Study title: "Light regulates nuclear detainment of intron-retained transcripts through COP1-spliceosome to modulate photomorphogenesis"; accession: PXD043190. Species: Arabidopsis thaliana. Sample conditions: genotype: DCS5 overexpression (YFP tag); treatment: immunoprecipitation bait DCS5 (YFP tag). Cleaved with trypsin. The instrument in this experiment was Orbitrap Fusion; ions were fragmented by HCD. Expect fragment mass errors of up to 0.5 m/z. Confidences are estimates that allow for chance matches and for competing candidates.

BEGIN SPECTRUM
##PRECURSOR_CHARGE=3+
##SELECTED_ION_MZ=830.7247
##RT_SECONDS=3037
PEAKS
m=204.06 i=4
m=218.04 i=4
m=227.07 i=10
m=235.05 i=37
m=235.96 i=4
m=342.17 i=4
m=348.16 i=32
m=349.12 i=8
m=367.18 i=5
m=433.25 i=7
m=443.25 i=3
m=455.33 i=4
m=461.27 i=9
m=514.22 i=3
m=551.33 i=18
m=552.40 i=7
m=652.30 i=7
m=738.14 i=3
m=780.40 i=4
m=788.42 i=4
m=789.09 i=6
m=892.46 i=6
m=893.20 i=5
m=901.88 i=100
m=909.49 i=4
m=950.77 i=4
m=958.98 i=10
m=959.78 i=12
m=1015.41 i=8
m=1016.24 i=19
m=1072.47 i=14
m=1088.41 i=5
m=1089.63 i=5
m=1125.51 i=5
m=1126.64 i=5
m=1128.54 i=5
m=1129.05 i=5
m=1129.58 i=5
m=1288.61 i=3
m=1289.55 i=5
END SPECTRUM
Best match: SM[Oxidation]LILDPETGEYSEEKTPSYGK
Assignment confidence: 99%
Chemical formula: C108H168N24O41S | Intensity explained: 71% | Bond coverage: 14 of 21 | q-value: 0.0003 | Observed mass: 2489.152 Da | Cleavage: one end was not made by the enzyme
Interpreted peaks: 204.06 [y2] | 367.18 [y3] | 551.33 [y5] | 652.30 [y6] | 780.40 [y7] | 909.49 [y8] | 455.33 [y8 2+] | 1125.51 [y10] | 1288.61 [y11] | 788.42 [y14 2+] | 901.88 [y16 2+] | 958.98 [y17 2+] | 1015.41 [y18 2+] | 1072.47 [y19 2+] | 1128.54 [y20 2+] | 235.05 [b2] | 348.16 [b3] | 461.27 [b4] | 443.25 [b4-H2O] | 433.25 [a4] | 552.40 [y5 M+1]